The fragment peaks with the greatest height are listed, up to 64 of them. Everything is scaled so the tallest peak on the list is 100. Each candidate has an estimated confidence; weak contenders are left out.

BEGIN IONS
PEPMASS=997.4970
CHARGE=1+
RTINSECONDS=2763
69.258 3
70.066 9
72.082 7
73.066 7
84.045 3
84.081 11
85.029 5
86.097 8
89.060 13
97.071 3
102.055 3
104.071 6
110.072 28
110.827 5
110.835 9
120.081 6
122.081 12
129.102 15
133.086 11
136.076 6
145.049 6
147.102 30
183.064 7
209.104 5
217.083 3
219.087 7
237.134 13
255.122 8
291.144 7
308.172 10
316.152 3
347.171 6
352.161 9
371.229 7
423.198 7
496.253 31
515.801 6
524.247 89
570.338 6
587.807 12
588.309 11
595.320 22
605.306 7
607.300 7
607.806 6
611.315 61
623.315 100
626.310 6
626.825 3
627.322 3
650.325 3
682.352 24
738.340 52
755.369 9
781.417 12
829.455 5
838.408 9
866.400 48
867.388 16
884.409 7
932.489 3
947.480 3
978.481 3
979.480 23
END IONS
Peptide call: SEVAHVDQL (99%)
Modifications: none; Molecular formula: C42H68N12O16; Calculated mass: 996.4876 Da; Protein match: Histone-lysine N-methyltransferase SETDB1 (SETDB1, Q15047); Position in protein: 73-81; Protein's organism: Homo sapiens; Observed mass: 996.490 Da; Order taken from the database: S1-E2
Ions assigned: Imm-V at 72.08, Imm-E-H2O at 84.05, Imm-L/I at 86.10, Imm-E at 102.06, Imm-H at 110.07, int(AH) at 209.10, b2 at 217.08, int(HV) at 237.13, int(VAH) at 308.17, b3 at 316.15, int(HVD) at 352.16, int(AHVD) at 423.20, a5 at 496.25, b5 at 524.25, a6 at 595.32, b6-H2O at 605.31, y5 at 611.32, b6 at 623.32, y6 at 682.35, b7 at 738.34, y7 at 781.42, a8 at 838.41, b8 at 866.40, parent-H2O at 979.48

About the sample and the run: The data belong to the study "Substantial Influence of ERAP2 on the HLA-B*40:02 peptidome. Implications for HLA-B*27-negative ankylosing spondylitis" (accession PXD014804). Species: Homo sapiens. Experimental condition: strain: HMy2.C1R transfected with HLA-B*40:02; material: B lymphoblastoid cells; extract: HLA class I-bound peptides (W6/32 immunoaffinity, acid elution). These are peptides measured without any protease digest. The instrument in this experiment was Q Exactive; ions were fragmented by HCD.